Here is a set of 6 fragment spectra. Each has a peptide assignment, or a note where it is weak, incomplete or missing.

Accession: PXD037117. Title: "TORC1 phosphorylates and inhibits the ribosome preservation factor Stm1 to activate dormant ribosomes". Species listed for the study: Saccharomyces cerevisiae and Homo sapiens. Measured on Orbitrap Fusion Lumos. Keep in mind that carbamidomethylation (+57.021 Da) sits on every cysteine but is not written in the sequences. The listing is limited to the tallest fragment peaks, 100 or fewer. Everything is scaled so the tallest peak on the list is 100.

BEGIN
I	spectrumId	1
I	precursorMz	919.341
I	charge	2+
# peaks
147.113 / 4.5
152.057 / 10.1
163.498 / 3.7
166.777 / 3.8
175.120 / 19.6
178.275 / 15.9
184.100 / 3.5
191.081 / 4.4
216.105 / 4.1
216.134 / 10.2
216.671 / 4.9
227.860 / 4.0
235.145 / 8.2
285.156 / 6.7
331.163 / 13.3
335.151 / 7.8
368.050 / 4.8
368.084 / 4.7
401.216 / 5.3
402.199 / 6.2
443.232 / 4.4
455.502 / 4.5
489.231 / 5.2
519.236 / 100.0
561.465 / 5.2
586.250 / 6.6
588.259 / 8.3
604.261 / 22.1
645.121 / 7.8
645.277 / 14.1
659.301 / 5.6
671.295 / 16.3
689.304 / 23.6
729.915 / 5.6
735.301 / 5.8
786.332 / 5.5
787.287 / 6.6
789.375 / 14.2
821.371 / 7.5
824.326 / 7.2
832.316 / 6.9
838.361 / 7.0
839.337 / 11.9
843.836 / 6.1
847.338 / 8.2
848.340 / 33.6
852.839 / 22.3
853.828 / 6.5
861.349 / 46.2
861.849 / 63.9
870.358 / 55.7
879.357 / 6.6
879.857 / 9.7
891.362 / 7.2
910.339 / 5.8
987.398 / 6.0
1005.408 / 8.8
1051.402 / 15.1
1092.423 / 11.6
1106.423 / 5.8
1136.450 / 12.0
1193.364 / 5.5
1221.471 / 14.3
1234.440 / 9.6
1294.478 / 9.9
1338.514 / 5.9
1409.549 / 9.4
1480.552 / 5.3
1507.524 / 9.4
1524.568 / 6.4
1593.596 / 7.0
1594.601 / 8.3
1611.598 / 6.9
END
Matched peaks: 175.120 = y1, 335.151 = y2, 519.236 = y4, 787.287 = y6, 1234.440 = y10, 1507.524 = y13, 216.134 = b2, 331.163 = b3, 402.199 = b4, 489.231 = b5, 604.261 = b6, 735.301 = b7, 1051.402 = b10, 588.259 = y5-98, 689.304 = y6-98, 891.362 = y8-98, 1005.408 = y9-98, 1136.450 = y10-98, 1338.514 = y12-98, 1409.549 = y13-98, 1524.568 = y14-98, 1611.598 = y15-98, 586.250 = b6-18, 1221.471 = b12-98, 870.358 = precursor-98(2+), 910.339 = precursor-18(2+)
Sequence: KSDASDMNSDTS(+79.97)PSCR
Confidence: 98%
Lower-ranked matches: none close
Molecular formula: C65H109N22O34PS2
Calculated monoisotopic mass: 1836.6656 Da
Matched intensity: 46%
Measured neutral mass: 1836.667 Da

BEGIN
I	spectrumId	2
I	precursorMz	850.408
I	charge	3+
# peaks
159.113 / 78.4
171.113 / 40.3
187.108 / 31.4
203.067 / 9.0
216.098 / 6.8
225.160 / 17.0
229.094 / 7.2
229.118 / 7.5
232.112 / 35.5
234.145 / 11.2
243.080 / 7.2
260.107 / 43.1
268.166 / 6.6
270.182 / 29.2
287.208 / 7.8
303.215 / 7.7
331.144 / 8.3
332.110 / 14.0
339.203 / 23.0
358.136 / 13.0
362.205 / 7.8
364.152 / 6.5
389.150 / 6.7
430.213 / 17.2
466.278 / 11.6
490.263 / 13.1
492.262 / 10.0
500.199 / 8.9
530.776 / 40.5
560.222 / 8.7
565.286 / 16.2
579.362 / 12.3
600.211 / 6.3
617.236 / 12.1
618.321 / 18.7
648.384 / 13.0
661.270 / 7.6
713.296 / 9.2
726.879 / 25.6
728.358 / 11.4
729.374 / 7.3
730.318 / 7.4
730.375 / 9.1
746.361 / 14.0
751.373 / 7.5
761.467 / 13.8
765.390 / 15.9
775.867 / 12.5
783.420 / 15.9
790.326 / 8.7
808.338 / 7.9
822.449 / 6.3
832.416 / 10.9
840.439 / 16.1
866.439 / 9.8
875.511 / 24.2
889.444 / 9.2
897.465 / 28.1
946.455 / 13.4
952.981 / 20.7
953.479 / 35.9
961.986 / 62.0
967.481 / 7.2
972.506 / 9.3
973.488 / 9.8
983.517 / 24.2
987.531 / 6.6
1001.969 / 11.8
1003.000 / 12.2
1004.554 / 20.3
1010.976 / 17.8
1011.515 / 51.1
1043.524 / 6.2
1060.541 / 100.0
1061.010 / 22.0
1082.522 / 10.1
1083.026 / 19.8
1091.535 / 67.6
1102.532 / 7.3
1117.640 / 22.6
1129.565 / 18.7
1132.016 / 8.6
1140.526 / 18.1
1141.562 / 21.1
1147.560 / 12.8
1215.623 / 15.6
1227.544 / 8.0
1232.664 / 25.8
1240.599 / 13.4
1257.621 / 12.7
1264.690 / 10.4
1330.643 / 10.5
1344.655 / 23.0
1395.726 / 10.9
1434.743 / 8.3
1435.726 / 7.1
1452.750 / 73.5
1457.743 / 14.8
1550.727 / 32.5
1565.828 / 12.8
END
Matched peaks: 303.215 = y2, 466.278 = y3, 579.362 = y4, 746.361 = y5, 973.488 = y7, 1102.532 = y8, 1215.623 = y9, 1330.643 = y10, 1550.727 = y12, 775.867 = y12(2+), 832.416 = y13(2+), 946.455 = y15(2+), 1010.976 = y16(2+), 1140.526 = y18(2+), 171.113 = b2, 270.182 = b3, 430.213 = b4, 648.384 = y5-98, 728.358 = y5-18, 761.467 = y6-98, 875.511 = y7-98, 1004.554 = y8-98, 1117.640 = y9-98, 1232.664 = y10-98, 1395.726 = y11-98, 1452.750 = y12-98, 726.879 = y12-98(2+), 1565.828 = y13-98, 783.420 = y13-98(2+), 840.439 = y14-98(2+), 897.465 = y15-98(2+), 961.986 = y16-98(2+), 1001.969 = y16-18(2+), 1011.515 = y17-98(2+), 1091.535 = y18-98(2+), 1132.016 = y18-17(2+), 229.094 = int NN, 229.118 = int VE, 232.112 = int VC-28, 260.107 = int VC, 358.136 = int ENN, 389.150 = int CVE, 729.374 = y5-18 13C
Sequence: GLVCVENNIGYDLENLS(+79.97)LYRK
Confidence: 99%
Lower-ranked matches: none close
Molecular formula: C108H174N29O38PS
Calculated monoisotopic mass: 2548.2033 Da
Matched intensity: 51%
Measured neutral mass: 2548.202 Da

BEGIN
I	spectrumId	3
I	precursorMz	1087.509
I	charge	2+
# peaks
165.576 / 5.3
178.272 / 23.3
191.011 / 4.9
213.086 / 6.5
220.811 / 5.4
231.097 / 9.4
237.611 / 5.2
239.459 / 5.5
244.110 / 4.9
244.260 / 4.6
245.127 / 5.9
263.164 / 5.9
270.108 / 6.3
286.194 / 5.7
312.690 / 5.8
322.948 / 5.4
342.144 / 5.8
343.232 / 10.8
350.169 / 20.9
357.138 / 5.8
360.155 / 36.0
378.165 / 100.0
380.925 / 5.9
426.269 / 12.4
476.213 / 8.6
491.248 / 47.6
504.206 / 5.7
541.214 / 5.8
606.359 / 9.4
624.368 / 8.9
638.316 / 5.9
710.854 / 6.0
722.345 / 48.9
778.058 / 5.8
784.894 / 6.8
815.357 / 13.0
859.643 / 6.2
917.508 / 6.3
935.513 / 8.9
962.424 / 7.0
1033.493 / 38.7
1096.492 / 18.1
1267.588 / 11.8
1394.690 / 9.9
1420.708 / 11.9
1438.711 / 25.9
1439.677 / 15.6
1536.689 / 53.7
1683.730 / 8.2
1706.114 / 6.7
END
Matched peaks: 343.232 = y3, 722.345 = y6, 1033.493 = y9, 1267.588 = y11, 1536.689 = y14, 231.097 = b2, 378.165 = b3, 491.248 = b4, 638.316 = b5, 426.269 = y4-98, 624.368 = y6-98, 935.513 = y9-98, 1438.711 = y14-98, 213.086 = b2-18, 360.155 = b3-18, 350.169 = a3, 245.127 = int FP, 270.108 = int PGD, 357.138 = int PGDS, 504.206 = int PGDSF
Sequence: (+42.01)-STFIFPGDSFPVDPTT(+79.97)PVK
Confidence: 95%
Lower-ranked matches: none close
Molecular formula: C99H145N20O33P
Calculated monoisotopic mass: 2173.0021 Da
Matched intensity: 66%
Measured neutral mass: 2173.003 Da

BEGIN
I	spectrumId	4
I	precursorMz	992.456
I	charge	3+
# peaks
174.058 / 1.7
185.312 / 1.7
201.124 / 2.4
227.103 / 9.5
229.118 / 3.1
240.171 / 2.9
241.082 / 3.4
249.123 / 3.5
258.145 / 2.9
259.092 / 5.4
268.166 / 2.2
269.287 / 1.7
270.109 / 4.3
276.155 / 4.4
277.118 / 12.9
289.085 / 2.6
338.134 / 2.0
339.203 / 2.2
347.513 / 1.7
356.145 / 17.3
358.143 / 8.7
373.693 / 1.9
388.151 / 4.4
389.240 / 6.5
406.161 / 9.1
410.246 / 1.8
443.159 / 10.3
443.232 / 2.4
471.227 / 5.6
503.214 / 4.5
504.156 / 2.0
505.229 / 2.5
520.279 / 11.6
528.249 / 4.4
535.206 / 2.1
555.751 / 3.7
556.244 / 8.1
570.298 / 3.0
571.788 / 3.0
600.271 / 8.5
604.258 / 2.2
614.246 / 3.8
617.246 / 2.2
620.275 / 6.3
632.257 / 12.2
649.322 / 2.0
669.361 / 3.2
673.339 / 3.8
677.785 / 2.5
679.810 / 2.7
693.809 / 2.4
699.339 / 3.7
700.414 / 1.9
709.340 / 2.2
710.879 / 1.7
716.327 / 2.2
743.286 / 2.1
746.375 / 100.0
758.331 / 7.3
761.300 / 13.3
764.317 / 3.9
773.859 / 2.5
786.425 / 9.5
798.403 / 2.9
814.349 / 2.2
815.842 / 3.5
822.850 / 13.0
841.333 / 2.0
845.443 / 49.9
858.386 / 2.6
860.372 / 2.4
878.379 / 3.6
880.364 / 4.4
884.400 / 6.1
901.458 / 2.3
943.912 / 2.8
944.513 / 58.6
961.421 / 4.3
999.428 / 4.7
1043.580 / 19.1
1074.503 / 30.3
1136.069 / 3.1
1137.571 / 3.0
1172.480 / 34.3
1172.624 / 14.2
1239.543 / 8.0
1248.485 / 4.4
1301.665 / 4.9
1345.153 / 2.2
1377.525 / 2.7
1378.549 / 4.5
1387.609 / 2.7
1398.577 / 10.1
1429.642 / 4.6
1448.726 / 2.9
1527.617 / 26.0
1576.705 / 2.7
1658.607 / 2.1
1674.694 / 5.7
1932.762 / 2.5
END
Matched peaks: 276.155 = y2, 389.240 = y3, 520.279 = y4, 649.322 = y5, 746.375 = y6, 373.693 = y6(2+), 845.443 = y7, 944.513 = y8, 1043.580 = y9, 1172.624 = y10, 1301.665 = y11, 1448.726 = y12, 174.058 = b1, 289.085 = b2, 443.159 = b4, 556.244 = b5, 878.379 = b8, 1172.480 = b10, 1398.577 = b12, 1527.617 = b13, 764.317 = b13(2+), 1674.694 = b14, 1932.762 = b16, 258.145 = y2-18, 860.372 = b8-18, 961.421 = b9-98, 1074.503 = b10-98, 1429.642 = b13-98, 1576.705 = b14-98, 358.143 = a3, 528.249 = a5, 201.124 = int EV-28, 227.103 = int PE, 229.118 = int EV, 241.082 = int EE-18, 249.123 = int EF-28, 259.092 = int EE, 268.166 = int PGI, 270.109 = int DPG, 277.118 = int EF, 338.134 = int PEE-18, 339.203 = int PGIA, 356.145 = int PEE, 388.151 = int EEF-18, 406.161 = int EEF, 471.227 = int PEML, 503.214 = int PEEF, 504.156 = int ANHT(+79.97), 505.229 = int FEEV, 535.206 = int EEFE, 600.271 = int PEMLE, 632.257 = int PEEFE, 761.300 = int PEEFEE
Sequence: (+42.01)-MDPGIANHT(+79.97)LPEEFEEVVVPEMLEK
Confidence: 99%
Lower-ranked matches: none close
Molecular formula: C128H200N29O46PS2
Calculated monoisotopic mass: 2974.3381 Da
Matched intensity: 78%
Measured neutral mass: 2974.346 Da

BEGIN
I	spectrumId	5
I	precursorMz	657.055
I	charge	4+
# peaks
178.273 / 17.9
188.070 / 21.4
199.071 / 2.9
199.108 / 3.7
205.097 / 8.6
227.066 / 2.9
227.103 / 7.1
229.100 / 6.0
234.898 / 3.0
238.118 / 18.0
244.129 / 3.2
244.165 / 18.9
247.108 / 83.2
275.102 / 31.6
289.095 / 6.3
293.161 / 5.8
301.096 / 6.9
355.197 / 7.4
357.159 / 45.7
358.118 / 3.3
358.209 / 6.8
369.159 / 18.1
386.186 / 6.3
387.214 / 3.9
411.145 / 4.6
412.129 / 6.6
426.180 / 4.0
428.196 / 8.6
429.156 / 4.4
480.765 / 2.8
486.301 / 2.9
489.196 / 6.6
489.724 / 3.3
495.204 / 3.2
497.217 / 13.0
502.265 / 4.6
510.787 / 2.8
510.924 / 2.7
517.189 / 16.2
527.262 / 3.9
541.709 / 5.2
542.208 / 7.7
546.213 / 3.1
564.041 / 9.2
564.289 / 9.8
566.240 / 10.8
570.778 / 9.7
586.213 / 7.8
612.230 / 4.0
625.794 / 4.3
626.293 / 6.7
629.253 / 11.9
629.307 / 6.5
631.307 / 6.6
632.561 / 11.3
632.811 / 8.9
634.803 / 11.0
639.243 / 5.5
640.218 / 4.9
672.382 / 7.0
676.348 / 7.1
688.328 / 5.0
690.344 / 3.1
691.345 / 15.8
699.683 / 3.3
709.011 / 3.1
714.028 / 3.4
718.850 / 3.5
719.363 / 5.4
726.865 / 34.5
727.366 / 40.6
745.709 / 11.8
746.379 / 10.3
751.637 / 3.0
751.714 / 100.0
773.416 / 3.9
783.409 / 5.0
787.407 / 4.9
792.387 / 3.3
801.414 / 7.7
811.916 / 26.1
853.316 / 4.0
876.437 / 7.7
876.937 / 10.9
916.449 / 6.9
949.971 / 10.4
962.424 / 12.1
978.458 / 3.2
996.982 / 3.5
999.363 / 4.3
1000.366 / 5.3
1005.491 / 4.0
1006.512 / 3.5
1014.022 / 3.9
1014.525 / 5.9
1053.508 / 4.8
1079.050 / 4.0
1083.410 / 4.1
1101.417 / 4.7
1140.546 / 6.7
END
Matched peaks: 244.165 = y2, 358.209 = y3, 486.301 = y4, 672.382 = y5, 787.407 = y6, 916.449 = y7, 1053.508 = y8, 527.262 = y8(2+), 1140.546 = y9, 570.778 = y9(2+), 634.803 = y10(2+), 691.345 = y11(2+), 726.865 = y12(2+), 783.409 = y13(2+), 811.916 = y14(2+), 876.437 = y15(2+), 949.971 = y16(2+), 1014.022 = y17(2+), 676.348 = y17(3+), 719.363 = y18(3+), 751.714 = y19(3+), 564.041 = y19(4+), 625.794 = y10-18(2+), 626.293 = y10-17(2+), 275.102 = b2-98, 429.156 = b6-17(2+), 962.424 = b8-98, 632.561 = precursor-98(4+), 355.197 = int PEK, 502.265 = int PEKF, 631.307 = int PEKFE, 688.328 = int PEKFEG, 564.289 = y19(4+) 13C, 632.811 = precursor-98(4+) 13C, 727.366 = y12(2+) 13C, 876.937 = y15(2+) 13C, 1014.525 = y17(2+) 13C
Sequence: (+42.01)-S(+79.97)YPEKFEGIAIQSHEDWKNPK
Confidence: 98%
Lower-ranked matches: none close
Molecular formula: C116H170N29O39P
Calculated monoisotopic mass: 2624.1948 Da
Matched intensity: 48%
Measured neutral mass: 2624.191 Da

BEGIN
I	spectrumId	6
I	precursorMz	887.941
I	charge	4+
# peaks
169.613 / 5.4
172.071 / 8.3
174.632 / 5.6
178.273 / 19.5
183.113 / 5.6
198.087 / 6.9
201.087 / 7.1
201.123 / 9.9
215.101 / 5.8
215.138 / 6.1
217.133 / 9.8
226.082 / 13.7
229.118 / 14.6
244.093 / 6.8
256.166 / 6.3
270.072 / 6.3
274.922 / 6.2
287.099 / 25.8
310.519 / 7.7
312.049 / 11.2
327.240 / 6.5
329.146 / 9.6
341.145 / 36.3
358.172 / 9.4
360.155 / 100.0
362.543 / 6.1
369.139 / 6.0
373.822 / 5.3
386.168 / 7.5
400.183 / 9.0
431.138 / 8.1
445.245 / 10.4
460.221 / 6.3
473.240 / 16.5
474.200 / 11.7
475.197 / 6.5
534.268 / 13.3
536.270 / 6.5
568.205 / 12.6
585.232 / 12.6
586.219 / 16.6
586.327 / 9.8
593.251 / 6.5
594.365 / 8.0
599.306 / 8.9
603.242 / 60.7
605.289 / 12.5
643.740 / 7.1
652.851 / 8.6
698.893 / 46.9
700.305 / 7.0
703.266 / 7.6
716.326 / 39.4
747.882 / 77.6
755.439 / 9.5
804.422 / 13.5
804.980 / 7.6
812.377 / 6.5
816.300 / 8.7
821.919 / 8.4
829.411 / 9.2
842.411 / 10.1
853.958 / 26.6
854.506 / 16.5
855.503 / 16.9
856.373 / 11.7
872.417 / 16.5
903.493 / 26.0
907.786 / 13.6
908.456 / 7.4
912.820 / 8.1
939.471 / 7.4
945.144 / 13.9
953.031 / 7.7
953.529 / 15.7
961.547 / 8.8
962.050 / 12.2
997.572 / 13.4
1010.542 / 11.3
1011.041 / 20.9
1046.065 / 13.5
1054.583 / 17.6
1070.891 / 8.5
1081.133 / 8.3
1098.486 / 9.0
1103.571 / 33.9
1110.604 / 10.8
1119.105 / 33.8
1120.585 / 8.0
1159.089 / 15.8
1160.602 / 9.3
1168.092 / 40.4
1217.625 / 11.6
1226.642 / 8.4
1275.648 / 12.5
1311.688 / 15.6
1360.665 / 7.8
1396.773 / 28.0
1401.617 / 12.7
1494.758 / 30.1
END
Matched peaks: 536.270 = y5, 703.266 = y6, 1494.758 = y13, 747.882 = y13(2+), 804.422 = y14(2+), 853.958 = y15(2+), 903.493 = y16(2+), 953.031 = y17(2+), 1010.542 = y18(2+), 1046.065 = y19(2+), 1103.571 = y20(2+), 1168.092 = y21(2+), 1217.625 = y22(2+), 1360.665 = y25(2+), 945.144 = y26(3+), 244.093 = b2, 341.145 = b3, 603.242 = b5, 716.326 = b6, 829.411 = b7, 605.289 = y6-98, 1396.773 = y13-98, 698.893 = y13-98(2+), 755.439 = y14-98(2+), 854.506 = y16-98(2+), 961.547 = y18-98(2+), 1054.583 = y20-98(2+), 1119.105 = y21-98(2+), 1159.089 = y21-18(2+), 1311.688 = y25-98(2+), 226.082 = b2-18, 585.232 = b5-18, 586.219 = b5-17, 812.377 = b7-17, 172.071 = int GN, 201.123 = int DL-28, 215.101 = int DV, 229.118 = int DL, 287.099 = int GND, 329.146 = int NDV, 360.155 = int PFD, 386.168 = int GNDV, 400.183 = int LGND, 431.138 = int EDAD, 473.240 = int PFDL, 474.200 = int NPFD, 586.327 = int PFDLL, 475.197 = int NPFD 13C, 953.529 = y17(2+) 13C, 962.050 = y18-98(2+) 13C, 1011.041 = y18(2+) 13C
Sequence: (+42.01)-SNPFDLLGNDVEDADVVVLPPKEIVKS(+79.97)NTSSK
Confidence: 60%
Lower-ranked matches: (+42.01)-SNPFDLLGNDVEDADVVVLPPKEIVKSNTSS(+79.97)K (prob. 20%); (+42.01)-SNPFDLLGNDVEDADVVVLPPKEIVKSNTS(+79.97)SK (prob. 10%)
The fragments leave the site open.
Measured neutral mass: 3547.735 Da